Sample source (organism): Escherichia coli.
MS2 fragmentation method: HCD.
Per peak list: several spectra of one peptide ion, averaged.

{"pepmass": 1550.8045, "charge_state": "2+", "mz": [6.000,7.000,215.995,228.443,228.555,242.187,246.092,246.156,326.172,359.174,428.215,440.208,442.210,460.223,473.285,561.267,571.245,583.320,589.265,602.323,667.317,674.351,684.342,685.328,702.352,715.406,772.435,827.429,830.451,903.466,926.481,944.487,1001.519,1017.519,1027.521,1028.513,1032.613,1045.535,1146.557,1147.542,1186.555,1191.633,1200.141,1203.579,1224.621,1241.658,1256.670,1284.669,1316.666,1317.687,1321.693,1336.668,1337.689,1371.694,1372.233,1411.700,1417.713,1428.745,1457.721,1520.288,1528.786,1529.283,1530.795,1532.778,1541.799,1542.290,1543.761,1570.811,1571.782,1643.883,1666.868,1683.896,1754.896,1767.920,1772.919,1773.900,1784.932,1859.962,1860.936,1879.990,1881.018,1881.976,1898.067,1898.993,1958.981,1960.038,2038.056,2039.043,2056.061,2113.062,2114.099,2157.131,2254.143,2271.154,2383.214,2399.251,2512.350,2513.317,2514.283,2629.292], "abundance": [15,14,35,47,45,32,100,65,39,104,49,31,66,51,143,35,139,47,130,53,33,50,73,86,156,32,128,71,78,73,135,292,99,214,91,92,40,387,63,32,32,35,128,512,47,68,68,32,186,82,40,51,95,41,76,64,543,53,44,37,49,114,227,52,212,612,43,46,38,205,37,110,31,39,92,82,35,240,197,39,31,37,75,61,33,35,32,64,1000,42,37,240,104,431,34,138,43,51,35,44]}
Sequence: MNLTELKNTPVSELITLGENMGLENLAR
Estimated confidence: confident
Theoretical neutral mass: 3099.5944 Da
Matched intensity: 86%
From protein: Transcription termination factor Rho (rho, P0AG30)
Protein positions: 1-28
Species: Escherichia coli
Annotated peaks: 242.187 (int. LK), 246.092 (b2+), 246.156 (y2+), 359.174 (b3+), 428.215 (int. ENLA), 442.210 (b4-H2O+), 460.223 (b4+), 473.285 (y4+), 561.267 (a5+), 571.245 (b5-H2O+), 589.265 (b5+), 602.323 (y5+), 674.351 (a6+), 684.342 (b6-H2O+), 685.328 (b6-NH3+), 702.352 (b6+), 715.406 (y6+), 772.435 (y7+), 830.451 (b7+), 903.466 (y8+), 926.481 (b8-H2O+), 944.487 (b8+), 1017.519 (y9+), 1027.521 (b9-H2O+), 1028.513 (b9-H2O+ isotope), 1045.535 (b9+), 1146.557 (y10+), 1147.542 (y10+ isotope), 1186.555 (y11-NH3+), 1191.633 (y22-NH3++), 1200.141 (y22++), 1203.579 (y11+), 1224.621 (b11-NH3+), 1241.658 (b11+), 1256.670 (y23++), 1316.666 (y12+), 1317.687 (y12+ isotope), 1371.694 (b25++), 1417.713 (y13+), 1457.721 (b13+), 1530.795 (y14+), 1541.799 (precursor-H2O++), 1542.290 (precursor-NH3++), 1570.811 (b14+), 1643.883 (y15+), 1666.868 (b15-NH3+), 1683.896 (b15+), 1754.896 (y16-H2O+), 1767.920 (b16-NH3+), 1772.919 (y16+), 1773.900 (y16+ isotope), 1784.932 (b16+), 1859.962 (y17+), 1860.936 (y17+ isotope), 1879.990 (b17-H2O+), 1881.018 (b17-NH3+), 1898.067 (b17+), 1958.981 (y18+), 2038.056 (y19-H2O+), 2039.043 (y19-NH3+), 2056.061 (y19+), 2157.131 (y20+), 2254.143 (y21-NH3+), 2271.154 (y21+), 2399.251 (y22+), 2512.350 (y23+), 2513.317 (y23+ isotope), 2514.283 (y23+ 2nd isotope)